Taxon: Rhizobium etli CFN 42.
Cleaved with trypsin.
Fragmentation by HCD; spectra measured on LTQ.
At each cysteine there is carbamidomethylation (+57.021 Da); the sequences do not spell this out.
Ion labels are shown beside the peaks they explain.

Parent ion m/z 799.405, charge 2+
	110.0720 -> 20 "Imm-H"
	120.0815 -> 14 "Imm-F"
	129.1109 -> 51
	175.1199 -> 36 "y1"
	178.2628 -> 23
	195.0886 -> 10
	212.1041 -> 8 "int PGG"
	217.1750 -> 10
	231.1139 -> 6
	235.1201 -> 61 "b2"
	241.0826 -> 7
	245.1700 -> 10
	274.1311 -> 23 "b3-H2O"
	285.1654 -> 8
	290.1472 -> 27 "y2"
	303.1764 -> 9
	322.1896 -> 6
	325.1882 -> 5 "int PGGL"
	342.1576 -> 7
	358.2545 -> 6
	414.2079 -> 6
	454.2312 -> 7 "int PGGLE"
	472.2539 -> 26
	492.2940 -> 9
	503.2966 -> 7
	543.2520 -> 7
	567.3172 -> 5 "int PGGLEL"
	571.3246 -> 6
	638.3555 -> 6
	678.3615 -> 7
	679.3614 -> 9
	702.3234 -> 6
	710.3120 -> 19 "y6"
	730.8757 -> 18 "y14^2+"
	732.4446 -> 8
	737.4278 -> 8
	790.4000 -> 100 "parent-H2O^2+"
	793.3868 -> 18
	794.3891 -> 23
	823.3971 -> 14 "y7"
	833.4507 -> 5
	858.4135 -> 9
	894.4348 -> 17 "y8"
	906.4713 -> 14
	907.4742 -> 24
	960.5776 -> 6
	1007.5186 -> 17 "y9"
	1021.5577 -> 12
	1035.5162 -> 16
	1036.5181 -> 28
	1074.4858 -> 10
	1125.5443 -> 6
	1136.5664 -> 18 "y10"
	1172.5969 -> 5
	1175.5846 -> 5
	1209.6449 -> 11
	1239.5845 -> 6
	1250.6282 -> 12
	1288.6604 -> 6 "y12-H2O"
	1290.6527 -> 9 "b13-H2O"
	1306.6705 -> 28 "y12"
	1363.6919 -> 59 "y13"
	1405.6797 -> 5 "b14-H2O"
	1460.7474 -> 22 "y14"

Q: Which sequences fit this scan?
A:
1) HPGGLELAIGTFDDR - 99%

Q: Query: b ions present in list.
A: b2.

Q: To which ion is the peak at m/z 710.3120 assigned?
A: m/z 710.3120 is labelled y6, which refers to the last 6 residues (GTFDDR), charge 1+.